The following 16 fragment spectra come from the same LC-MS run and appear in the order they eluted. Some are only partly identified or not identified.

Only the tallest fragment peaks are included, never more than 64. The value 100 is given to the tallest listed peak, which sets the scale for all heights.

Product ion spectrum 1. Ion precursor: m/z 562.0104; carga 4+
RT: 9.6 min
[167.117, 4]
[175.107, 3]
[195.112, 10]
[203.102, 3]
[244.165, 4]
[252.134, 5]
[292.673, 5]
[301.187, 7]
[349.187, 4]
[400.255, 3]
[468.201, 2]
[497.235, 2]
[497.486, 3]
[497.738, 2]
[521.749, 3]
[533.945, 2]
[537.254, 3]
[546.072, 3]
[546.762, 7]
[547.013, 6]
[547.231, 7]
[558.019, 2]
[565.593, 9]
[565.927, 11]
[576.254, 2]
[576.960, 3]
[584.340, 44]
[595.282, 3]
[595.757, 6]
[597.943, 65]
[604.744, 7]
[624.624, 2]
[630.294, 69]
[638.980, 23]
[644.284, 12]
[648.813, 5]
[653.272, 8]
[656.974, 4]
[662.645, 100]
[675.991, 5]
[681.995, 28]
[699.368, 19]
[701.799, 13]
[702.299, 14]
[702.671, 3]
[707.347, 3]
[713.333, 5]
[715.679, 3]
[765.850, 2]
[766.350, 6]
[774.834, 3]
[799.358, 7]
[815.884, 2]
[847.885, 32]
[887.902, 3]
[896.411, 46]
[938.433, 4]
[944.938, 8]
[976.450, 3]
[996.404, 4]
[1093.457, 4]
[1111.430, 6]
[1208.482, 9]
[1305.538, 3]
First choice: GPPPPPGDENREM[Carbamidomethyl]DDPSVGPK [0.10]; GPPPPPGDENRE[Carbamidomethyl]MDDPSVGPK [0.10]; GPPPPPGDE[Carbamidomethyl]NREMDDPSVGPK [0.10]; GPPPPPGDENREMD[Carbamidomethyl]DPSVGPK [0.05]; none of these [0.65]
Fragment annotation (top candidate):
- 584.340: y6
- 699.368: y7
- 301.187: y3
- 252.134: b3
- 292.673: y6^2
- 349.187: b4
- 244.165: y2
- 400.255: y4
- 765.850: y13^2

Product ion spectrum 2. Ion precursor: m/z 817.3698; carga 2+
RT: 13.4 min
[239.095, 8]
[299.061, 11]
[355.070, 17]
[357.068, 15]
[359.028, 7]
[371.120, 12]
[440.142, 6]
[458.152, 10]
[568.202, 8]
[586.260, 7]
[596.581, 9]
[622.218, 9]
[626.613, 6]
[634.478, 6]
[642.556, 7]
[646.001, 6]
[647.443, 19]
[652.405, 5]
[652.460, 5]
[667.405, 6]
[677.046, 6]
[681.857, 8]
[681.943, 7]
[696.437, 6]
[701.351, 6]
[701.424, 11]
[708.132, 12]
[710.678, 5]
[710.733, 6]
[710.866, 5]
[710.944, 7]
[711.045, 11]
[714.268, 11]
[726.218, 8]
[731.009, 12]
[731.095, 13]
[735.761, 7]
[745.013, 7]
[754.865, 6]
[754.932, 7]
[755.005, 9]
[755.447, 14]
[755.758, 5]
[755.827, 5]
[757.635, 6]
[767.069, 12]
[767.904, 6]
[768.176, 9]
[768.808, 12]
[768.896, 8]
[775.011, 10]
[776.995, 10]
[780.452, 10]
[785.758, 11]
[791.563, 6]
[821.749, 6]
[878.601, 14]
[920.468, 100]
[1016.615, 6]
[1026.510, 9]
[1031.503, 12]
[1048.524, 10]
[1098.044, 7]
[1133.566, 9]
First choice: TN[Ammonia-loss]GDSQQPSSSGLASSK [0.35]; none of these [0.65]
Fragment annotation:
- 920.468: y10
- 371.120: b4
- 1031.503: y11-17
- 714.268: b7
- 1048.524: y11
- 458.152: b5
- 568.202: b6-18
- 440.142: b5-18

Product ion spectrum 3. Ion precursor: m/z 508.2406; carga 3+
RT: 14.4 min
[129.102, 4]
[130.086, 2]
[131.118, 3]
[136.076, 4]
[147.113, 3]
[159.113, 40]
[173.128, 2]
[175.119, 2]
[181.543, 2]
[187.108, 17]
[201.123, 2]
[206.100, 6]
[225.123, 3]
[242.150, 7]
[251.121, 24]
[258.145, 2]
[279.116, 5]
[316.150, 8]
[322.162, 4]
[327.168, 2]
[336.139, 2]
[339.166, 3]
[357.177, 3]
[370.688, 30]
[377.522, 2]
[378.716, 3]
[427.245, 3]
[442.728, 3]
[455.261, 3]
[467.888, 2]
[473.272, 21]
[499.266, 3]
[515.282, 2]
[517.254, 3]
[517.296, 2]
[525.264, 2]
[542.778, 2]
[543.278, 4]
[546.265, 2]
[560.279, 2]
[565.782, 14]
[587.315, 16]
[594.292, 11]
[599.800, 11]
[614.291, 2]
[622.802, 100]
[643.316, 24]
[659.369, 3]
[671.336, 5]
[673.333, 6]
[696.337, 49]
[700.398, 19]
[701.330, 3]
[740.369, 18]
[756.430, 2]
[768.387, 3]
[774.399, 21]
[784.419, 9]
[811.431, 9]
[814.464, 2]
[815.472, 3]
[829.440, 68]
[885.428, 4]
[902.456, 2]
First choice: MFGGPGTAS[Formyl]RPSSSR [0.10]; MFGGPGTASRPS[Formyl]SSR [0.10]; MFGGPGTASRPSS[Formyl]SR [0.10]; MFGGPGTASRPSSS[Formyl]R [0.10]; none of these [0.60]
Fragment annotation (top candidate):
- 622.802: y13^2
- 696.337: y14^2
- 251.121: a2
- 565.782: y11^2
- 594.292: y12^2
- 279.116: b2
- 517.254: y10^2
- 175.119: y1
- 614.291: y13-17^2
- 327.168: int(PGTA)
- 336.139: b3

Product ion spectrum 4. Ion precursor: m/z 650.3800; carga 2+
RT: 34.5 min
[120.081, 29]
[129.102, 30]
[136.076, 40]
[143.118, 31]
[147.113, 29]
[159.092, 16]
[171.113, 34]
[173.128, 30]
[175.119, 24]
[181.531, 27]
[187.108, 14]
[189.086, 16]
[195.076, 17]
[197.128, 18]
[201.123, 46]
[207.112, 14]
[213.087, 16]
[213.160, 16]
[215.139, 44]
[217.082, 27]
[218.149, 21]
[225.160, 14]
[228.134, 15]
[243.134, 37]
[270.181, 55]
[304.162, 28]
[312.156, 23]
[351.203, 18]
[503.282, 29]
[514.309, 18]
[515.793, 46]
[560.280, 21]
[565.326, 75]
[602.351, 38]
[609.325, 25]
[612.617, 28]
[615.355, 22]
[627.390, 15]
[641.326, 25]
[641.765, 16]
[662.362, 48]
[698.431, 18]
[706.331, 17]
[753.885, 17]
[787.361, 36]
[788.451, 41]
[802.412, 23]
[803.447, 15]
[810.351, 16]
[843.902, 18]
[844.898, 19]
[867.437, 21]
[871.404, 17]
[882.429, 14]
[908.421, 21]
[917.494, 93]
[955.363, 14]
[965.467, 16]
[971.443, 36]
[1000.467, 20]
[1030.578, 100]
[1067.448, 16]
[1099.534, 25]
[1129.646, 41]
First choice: GIVLEK[Carboxymethyl]VGVEAK [0.75]; none of these [0.25]
Fragment annotation:
- 1030.578: y9
- 917.494: y8
- 565.326: y10^2
- 270.181: b3
- 201.123: y2-17
- 515.793: y9^2
- 788.451: y7
- 1129.646: y10
- 602.351: y6
- 171.113: b2
- 143.118: a2
- 129.102: y1-18
- 147.113: y1
- 503.282: y5
- 218.149: y2

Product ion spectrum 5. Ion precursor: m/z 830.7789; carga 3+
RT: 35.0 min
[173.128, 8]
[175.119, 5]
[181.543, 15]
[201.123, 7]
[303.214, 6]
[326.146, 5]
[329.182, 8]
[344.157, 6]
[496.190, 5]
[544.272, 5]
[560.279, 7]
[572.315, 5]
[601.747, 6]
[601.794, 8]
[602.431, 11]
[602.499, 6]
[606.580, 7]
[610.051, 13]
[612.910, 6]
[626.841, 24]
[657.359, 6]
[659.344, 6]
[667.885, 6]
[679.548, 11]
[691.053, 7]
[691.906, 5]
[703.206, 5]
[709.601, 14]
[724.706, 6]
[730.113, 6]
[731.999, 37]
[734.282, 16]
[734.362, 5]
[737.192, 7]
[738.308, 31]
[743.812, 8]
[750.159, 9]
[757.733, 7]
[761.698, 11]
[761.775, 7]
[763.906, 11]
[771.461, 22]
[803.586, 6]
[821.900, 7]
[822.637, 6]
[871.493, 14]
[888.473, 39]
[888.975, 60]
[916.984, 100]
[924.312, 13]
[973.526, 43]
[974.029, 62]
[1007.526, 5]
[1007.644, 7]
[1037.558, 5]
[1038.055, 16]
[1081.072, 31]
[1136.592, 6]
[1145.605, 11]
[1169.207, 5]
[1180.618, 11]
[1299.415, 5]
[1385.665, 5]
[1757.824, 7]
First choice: TVQSQIGPPLTDSRPLGSPPNATR selected as M+1 [0.90]
Share of listed intensity explained: 50% | Bonds covered: 8 of 23
Fragment annotation:
- 916.984: y18^2
- 974.029: y19^2 iso1
- 888.975: y17^2 iso1
- 973.526: y19^2
- 888.473: y17^2
- 1081.072: y21^2
- 626.841: y12^2
- 1038.055: y20^2 iso1
- 173.128: a2
- 329.182: b3
- 201.123: b2
- 1136.592: y22-17^2
- 657.359: b6
- 344.157: int(QSQ)
- 544.272: b5
- 1037.558: y20^2
- 175.119: y1
- 326.146: int(QSQ-18)

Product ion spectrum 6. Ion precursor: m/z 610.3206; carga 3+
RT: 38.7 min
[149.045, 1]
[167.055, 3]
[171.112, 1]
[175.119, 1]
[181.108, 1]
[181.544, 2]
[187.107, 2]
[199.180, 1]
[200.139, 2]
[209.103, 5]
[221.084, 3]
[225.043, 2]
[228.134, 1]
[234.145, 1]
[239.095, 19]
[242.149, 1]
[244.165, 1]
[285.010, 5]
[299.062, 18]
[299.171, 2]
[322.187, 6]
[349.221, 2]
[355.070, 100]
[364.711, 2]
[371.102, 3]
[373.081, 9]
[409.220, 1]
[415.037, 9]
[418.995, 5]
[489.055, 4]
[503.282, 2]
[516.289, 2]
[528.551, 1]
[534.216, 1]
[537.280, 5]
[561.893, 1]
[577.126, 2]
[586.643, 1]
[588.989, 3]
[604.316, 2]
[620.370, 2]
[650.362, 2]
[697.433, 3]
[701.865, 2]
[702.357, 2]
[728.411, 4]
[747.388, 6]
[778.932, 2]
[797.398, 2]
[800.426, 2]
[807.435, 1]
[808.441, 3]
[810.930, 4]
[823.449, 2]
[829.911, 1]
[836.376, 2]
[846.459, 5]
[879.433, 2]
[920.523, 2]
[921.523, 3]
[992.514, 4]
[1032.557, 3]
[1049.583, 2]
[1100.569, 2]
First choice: AHSIQIM[Oxidation]K[Carboxymethyl]VEEIAASK [0.40]; none of these [0.60]
Fragment annotation:
- 747.388: y7
- 846.459: y8
- 537.280: b5
- 209.103: b2
- 810.930: y14^2
- 1032.557: y9
- 588.989: precursor-64^3
- 604.316: precursor-18^3
- 650.362: b6
- 797.398: b7
- 702.357: y12-17^2
- 778.932: y14-64^2
- 701.865: y12-18^2
- 586.643: y15^3
- 409.220: b4
- 234.145: y2
- 181.108: a2

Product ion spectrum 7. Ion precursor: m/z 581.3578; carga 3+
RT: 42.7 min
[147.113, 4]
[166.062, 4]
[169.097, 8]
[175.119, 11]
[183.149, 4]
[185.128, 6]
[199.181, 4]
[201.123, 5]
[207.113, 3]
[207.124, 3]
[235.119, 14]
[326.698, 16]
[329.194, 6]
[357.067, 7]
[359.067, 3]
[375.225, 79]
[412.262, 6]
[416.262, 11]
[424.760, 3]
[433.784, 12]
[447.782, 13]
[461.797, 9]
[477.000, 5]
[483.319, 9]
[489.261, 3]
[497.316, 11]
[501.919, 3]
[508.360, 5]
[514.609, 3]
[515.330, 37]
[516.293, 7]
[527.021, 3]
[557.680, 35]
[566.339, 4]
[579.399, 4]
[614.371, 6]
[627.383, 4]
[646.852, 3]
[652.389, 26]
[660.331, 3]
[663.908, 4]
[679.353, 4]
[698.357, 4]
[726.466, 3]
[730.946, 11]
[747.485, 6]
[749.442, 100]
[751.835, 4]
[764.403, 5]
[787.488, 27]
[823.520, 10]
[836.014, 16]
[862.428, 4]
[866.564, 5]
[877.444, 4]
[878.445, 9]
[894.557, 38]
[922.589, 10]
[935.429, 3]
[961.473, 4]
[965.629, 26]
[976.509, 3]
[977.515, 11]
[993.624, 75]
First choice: APILR[Dimethyl]PAFVPHVLQR [0.85]; none of these [0.15]
Share of listed intensity explained: 75% | Bonds covered: 11 of 14
Fragment annotation:
- 749.442: y6
- 375.225: y6^2
- 993.624: b9
- 894.557: b8
- 515.330: y4
- 557.680: y14^3
- 787.488: y13^2
- 652.389: y5
- 965.629: a9
- 836.014: y14^2
- 326.698: y5^2
- 235.119: int(PH)
- 447.782: b8^2
- 730.946: y12^2
- 416.262: y3
- 175.119: y1
- 497.316: b9^2
- 169.097: b2
- 614.371: b11^2
- 747.485: b7
- 508.360: int(PILR[Dimethyl])
- 866.564: a8
- 663.908: b12^2
- 579.399: b5
- 207.124: int(PH-28)
- 424.760: y7^2

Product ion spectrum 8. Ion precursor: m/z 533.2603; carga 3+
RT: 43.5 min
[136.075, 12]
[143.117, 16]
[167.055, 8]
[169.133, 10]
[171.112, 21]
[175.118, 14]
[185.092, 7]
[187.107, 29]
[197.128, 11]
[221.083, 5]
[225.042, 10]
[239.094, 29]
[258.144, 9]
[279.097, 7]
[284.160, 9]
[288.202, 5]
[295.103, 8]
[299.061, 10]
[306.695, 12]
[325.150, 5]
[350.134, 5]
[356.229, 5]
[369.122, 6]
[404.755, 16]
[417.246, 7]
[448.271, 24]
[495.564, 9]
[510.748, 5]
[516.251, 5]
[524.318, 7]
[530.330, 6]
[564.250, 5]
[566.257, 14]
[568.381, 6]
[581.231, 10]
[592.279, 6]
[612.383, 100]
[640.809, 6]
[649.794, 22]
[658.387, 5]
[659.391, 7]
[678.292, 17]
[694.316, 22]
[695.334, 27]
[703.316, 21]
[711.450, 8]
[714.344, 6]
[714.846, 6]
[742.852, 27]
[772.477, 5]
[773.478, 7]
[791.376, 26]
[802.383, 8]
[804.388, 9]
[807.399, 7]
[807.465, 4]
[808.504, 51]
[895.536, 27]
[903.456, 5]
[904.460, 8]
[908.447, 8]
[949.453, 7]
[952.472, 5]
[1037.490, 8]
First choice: LK[Carboxymethyl]DYAFVHFEDR [0.75]; none of these [0.25]
Fragment annotation:
- 649.794: y10^2
- 703.316: y5
- 175.118: y1
- 566.257: y4
- 136.075: imm Y
- 495.564: y11^3
- 802.383: y6
- 949.453: y7
- 592.279: y9^2
- 510.748: y8^2

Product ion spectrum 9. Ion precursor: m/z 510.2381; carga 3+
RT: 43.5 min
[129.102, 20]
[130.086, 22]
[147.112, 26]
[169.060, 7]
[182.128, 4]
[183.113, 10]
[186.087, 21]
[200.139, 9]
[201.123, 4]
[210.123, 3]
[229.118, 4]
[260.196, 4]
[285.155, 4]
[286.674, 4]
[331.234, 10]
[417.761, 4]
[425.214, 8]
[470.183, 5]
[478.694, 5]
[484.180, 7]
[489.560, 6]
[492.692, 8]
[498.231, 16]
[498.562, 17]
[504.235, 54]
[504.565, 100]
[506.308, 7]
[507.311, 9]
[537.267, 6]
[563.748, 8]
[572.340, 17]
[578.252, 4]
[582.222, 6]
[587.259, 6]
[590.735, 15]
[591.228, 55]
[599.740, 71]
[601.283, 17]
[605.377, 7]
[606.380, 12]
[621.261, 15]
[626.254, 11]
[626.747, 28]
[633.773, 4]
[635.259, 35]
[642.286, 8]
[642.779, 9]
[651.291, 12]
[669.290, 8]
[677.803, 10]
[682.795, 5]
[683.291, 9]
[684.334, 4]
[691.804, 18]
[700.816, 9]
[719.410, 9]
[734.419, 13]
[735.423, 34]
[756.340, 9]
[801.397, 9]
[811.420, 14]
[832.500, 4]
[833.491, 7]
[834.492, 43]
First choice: QVQSLTC[Carbamidomethyl]EVDALK with a calcium ion in place of two protons (+37.947 Da) (unlocalised) [0.90]
Fragment annotation:
- 504.565: precursor-17^3
- 504.235: precursor-18^3
- 147.112: y1
- 130.086: y1-17
- 129.102: y1-18
- 651.291: y11^2
- 331.234: y3
- 700.816: y12^2
- 642.779: y11-17^2
- 200.139: a2
- 425.214: b4-18
- 642.286: y11-18^2
- 587.259: y10^2
- 260.196: y2
- 578.252: y10-18^2
- 210.123: b2-18

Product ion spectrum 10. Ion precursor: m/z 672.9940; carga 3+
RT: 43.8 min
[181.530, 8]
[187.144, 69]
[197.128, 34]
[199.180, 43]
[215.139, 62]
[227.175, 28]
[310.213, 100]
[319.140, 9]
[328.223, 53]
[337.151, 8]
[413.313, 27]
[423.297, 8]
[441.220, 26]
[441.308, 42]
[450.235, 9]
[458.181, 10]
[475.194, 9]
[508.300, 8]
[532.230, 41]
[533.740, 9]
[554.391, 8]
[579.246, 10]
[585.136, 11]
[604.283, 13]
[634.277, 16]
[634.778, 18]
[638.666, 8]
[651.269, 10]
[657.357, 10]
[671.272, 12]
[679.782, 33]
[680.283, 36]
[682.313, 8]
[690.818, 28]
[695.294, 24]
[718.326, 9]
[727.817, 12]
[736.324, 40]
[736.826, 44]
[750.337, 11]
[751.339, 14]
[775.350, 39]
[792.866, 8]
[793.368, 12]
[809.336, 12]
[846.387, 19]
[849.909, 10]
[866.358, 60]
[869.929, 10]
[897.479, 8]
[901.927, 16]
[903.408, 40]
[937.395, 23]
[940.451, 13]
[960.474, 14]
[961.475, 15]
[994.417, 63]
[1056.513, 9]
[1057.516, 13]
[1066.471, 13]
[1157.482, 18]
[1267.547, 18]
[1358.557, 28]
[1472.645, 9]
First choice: none found

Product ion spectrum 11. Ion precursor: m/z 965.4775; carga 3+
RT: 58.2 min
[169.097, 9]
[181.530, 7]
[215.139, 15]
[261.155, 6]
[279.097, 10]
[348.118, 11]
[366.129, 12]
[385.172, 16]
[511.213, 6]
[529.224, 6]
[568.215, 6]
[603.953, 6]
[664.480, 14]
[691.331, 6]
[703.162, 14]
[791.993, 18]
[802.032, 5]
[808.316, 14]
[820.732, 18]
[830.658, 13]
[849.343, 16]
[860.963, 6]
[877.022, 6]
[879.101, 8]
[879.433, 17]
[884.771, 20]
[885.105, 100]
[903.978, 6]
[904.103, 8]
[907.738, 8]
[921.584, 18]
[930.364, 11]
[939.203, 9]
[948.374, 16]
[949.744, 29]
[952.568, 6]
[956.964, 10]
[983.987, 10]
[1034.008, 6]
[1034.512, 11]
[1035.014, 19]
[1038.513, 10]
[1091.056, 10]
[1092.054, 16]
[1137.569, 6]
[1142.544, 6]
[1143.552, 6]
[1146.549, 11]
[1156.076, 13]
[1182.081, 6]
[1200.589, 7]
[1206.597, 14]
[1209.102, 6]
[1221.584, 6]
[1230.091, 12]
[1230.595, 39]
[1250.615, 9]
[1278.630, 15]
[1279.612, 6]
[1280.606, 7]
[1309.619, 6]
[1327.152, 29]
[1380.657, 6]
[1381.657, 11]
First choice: ELPGSTELTGSTNLITHYN[Deamidated]LEQAYNK [0.50]; ELPGSTELTGSTNLITHYNLEQ[Deamidated]AYNK [0.25]; ELPGSTELTGSTNLITHYNLEQAYN[Deamidated]K [0.05]; none of these [0.20]
Fragment annotation (top candidate):
- 884.771: y24^3
- 1035.014: y18^2 iso1
- 215.139: a2
- 1381.657: y11
- 1034.512: y18^2
- 983.987: y17^2
- 1091.056: y19^2
- 1200.589: b22^2
- 1280.606: y10
- 691.331: y11^2
- 1143.552: y9
- 261.155: y2

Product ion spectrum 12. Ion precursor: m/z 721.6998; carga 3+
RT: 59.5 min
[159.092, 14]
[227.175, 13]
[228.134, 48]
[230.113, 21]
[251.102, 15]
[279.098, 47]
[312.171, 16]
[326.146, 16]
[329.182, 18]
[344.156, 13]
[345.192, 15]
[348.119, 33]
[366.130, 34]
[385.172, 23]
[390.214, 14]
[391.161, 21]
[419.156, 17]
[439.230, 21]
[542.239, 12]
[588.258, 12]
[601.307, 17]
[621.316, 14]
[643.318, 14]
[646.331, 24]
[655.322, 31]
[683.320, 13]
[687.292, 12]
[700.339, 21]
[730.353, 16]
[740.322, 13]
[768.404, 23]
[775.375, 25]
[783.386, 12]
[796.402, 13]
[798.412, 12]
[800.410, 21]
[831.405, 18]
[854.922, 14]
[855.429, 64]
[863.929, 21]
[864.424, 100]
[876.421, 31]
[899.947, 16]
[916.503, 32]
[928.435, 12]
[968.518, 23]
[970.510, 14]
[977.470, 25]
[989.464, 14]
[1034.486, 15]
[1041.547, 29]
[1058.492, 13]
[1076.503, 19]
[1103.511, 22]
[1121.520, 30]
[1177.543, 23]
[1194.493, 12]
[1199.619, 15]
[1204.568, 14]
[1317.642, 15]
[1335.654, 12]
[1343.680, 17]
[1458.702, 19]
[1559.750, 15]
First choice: M[Oxidation]PSGIKTNIKSASMHPYQR selected as M+1 [0.45]; none of these [0.55]
Fragment annotation:
- 700.339: y5
- 800.410: b15^2
- 1076.503: y9
- 831.405: y6
- 1204.568: y10
- 989.464: y8
- 1058.492: y9-18
- 683.320: y5-17

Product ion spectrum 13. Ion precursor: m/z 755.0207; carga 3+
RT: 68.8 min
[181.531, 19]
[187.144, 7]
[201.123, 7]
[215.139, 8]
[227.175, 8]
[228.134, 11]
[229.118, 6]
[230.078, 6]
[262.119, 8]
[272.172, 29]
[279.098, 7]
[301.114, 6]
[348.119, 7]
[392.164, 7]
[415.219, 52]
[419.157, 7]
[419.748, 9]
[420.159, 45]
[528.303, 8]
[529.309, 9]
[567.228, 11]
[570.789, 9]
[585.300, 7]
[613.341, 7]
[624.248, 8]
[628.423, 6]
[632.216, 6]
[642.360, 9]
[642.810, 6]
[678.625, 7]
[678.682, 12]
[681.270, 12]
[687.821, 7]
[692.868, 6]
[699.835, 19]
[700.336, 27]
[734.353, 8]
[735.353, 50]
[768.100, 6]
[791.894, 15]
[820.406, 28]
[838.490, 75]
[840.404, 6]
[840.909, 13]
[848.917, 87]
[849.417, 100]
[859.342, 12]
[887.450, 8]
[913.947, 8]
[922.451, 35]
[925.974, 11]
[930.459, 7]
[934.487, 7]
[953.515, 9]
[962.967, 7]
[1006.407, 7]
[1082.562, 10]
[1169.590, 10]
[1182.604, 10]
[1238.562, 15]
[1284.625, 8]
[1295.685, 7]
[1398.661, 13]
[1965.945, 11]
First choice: C[Pyro-carbamidomethyl]YLFGGLANDSEDPKNNIPR [0.70]; none of these [0.30]
Fragment annotation:
- 849.417: y16^2 iso1
- 848.917: y16^2
- 838.490: y7
- 735.353: y13^2
- 420.159: b3
- 922.451: y17^2
- 272.172: y2
- 820.406: y15^2
- 700.336: y12^2 iso1
- 699.835: y12^2
- 791.894: y14^2
- 1398.661: y12
- 681.270: b6
- 567.228: b4
- 228.134: int(NI)
- 1082.562: y9
- 1169.590: y10
- 419.748: y7^2
- 953.515: y8
- 1284.625: y11
- 262.119: int(FGG)
- 624.248: b5
- 613.341: y5
- 392.164: a3
- 585.300: y10^2
- 840.404: y16-17^2
- 642.810: y11^2
- 301.114: int(AND)
- 230.078: int(ND)

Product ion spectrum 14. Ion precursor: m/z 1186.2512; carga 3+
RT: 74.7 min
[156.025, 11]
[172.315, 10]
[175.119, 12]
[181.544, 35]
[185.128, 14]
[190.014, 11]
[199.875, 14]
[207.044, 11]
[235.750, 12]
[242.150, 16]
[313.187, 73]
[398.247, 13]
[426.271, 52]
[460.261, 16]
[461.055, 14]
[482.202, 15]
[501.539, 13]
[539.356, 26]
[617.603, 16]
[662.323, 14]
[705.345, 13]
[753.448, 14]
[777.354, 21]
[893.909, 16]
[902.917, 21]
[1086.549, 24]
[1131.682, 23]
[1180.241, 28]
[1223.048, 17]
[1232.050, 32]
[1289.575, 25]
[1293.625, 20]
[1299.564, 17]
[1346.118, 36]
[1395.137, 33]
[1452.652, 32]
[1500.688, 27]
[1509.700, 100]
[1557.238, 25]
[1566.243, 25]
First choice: ALQLILDVLN[Deamidated]PETSEDENDRVVVTDDSDERR [0.55]; ALQLILDVLNPETSEDENDRVVVTDDSDERR selected as M+1 [0.35]; none of these [0.10]
Fragment annotation (top candidate):
- 1509.700: y26^2
- 313.187: b3
- 426.271: b4
- 1346.118: y23^2
- 1232.050: y21^2
- 1180.241: precursor-18^3
- 1500.688: y26-18^2
- 539.356: b5
- 1557.238: y27-18^2
- 1566.243: y27^2
- 1289.575: y22^2
- 902.917: y15^2
- 777.354: y6
- 1223.048: y21-18^2
- 242.150: int(LQ)
- 460.261: y3
- 893.909: y15-18^2
- 185.128: b2
- 662.323: y5
- 175.119: y1

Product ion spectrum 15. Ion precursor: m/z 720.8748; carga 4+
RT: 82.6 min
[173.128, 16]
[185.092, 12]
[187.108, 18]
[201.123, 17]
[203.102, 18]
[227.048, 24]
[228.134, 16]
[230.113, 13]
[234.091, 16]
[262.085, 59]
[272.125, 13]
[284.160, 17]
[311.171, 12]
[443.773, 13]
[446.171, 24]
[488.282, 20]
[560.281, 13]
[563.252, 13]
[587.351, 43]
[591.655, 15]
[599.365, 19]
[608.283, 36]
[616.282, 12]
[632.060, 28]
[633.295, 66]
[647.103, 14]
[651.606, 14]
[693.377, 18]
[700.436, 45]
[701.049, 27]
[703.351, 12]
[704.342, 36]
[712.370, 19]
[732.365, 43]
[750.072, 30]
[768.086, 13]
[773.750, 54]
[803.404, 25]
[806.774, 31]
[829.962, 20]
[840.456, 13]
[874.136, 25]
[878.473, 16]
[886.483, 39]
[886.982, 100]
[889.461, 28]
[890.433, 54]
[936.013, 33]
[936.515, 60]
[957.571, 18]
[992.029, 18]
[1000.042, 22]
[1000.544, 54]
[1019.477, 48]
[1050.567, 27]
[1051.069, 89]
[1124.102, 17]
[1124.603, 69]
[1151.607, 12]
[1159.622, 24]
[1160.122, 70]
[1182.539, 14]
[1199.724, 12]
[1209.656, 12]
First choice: TC[Carbamidomethyl]TTVAFTQVNSEDKGALAK[Carboxymethyl]LVEAIR [0.40]; none of these [0.60]
Fragment annotation:
- 936.515: y17^2 iso1
- 262.085: b2
- 700.436: y6
- 587.351: y5
- 886.483: y16^2
- 936.013: y17^2
- 1050.567: y19^2
- 1159.622: y21^2
- 446.171: b4-18
- 1000.042: y18^2
- 488.282: y4
- 957.571: y8
- 1124.102: y20^2
- 234.091: a2
- 563.252: b5
- 443.773: y7^2

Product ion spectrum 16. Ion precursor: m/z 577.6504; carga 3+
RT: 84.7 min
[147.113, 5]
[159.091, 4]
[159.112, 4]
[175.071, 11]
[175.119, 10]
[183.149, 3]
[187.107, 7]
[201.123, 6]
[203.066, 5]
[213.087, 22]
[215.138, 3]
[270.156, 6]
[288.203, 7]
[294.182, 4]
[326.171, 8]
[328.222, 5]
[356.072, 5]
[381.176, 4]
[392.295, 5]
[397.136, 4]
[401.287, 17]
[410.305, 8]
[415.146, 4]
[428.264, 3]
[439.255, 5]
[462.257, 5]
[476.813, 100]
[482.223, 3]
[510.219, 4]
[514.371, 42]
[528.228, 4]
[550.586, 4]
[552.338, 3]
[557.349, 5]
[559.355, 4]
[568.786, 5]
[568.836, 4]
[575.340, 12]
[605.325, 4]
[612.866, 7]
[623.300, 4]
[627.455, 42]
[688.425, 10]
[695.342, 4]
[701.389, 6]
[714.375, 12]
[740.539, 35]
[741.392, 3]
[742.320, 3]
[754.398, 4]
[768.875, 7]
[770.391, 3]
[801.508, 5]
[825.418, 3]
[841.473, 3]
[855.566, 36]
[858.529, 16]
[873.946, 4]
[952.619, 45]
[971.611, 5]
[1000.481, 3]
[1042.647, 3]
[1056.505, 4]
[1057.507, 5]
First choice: ESLC[Carbamidomethyl]QAALGLILK[Carboxymethyl]EK [0.35]; none of these [0.65]
Fragment annotation:
- 858.529: y7
- 575.340: y4
- 688.425: y5
- 612.866: y11-17^2
- 701.389: y12^2
- 971.611: y8
- 557.349: y10^2
- 462.257: y3
- 147.113: y1
- 801.508: y6
- 742.320: b7-18
- 1042.647: y9

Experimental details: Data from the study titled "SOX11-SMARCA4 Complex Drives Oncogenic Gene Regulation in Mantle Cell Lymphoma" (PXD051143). The sample was taken from Homo sapiens. Recorded for this sample: strain: JVM2; material: nuclear protein extract; genotype: BioID2 only (control); treatment: doxycycline 0.1 ug/mL and biotin 50 uM; time: 24 h; extract: streptavidin pull-down of biotinylated proteins. Proteolysis was carried out with trypsin. Instrument: Orbitrap Fusion Lumos; fragmentation: HCD.